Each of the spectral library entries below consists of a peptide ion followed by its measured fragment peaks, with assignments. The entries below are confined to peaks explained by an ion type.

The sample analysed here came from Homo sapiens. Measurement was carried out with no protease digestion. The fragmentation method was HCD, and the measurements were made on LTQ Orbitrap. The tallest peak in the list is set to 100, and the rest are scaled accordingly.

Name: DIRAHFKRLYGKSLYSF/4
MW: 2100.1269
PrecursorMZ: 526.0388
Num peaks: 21
110.071 19 imm(H)
120.080 100 imm(F)
136.075 98 imm(Y)
166.086 77 y1
201.123 14 a2
223.107 7 internal-YS-CO
235.107 7 y2-H2O
251.102 5 internal-YS
253.117 41 y2
297.159 5 b5^2
425.733 7 b7-H2O^2
456.261 31 b4
562.656 10 b14^3
569.340 12 b9^2
593.312 16 b5
625.009 7 y15^3
679.378 8 b11^2
743.424 16 b12^2
777.935 16 b13-H2O^2
786.939 11 b13^2
843.485 6 b14^2
Probability correct: 99%